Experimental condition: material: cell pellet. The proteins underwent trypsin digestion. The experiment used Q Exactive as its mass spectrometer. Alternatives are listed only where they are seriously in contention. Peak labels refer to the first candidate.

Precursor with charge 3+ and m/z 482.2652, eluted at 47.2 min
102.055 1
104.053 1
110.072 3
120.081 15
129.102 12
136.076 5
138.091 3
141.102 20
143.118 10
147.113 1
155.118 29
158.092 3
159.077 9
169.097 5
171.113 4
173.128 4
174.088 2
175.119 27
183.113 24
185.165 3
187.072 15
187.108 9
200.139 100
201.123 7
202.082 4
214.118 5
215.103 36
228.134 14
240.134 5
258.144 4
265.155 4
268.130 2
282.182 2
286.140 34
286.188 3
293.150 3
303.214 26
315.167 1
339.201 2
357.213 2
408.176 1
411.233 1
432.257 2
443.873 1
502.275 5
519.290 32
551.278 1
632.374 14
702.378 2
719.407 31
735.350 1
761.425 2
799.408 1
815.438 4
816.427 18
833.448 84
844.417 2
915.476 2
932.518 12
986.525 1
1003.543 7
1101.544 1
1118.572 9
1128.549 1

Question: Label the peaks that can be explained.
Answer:
  102.06 imm(E)
  143.12 int(AV-CO)
  158.09 y1-NH3
  159.08 int(DA-CO)
  171.11 int(AV)
  173.13 int(SL-CO)
  174.09 int(NS-CO)
  175.12 y1
  183.11 int(SL-H2O)
  187.07 int(DA)
  187.11 int(VD-CO)
  200.14 a2
  201.12 int(SL)
  202.08 int(NS)
  214.12 int(VN)
  215.10 int(VD)
  228.13 b2
  240.13 int(EK-H2O)
  258.14 int(EK)
  286.14 int(VDA)
  286.19 y2-NH3
  303.21 y2
  315.17 int(NSL)
  432.26 y3
  519.29 y4
  551.28 y10-NH3^2
  632.37 y5
  702.38 y6-NH3
  719.41 y6
  815.44 y7-H2O
  816.43 y7-NH3
  833.45 y7
  932.52 y8
  986.53 y9-NH3
  1101.54 y10-NH3
  1118.57 y10

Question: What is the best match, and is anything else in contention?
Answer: NIVDAVNSLSEKR
How sure: 99%

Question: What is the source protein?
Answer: UDP-2,3-diacetamido-2,3-dideoxy-D-glucuronate 2-epimerase (wbpI, A0A0B7H0F6, Treponema phagedenis), residues 222 to 234; it is shared, with other genes numbering 1.

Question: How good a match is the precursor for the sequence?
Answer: m/z calculated: 482.2633. Resulting error: +3.9 ppm.

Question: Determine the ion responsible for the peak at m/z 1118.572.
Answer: The ion y10 gives the peak at m/z 1118.572; it corresponds to the last 10 residues (DAVNSLSEKR), charge 1+.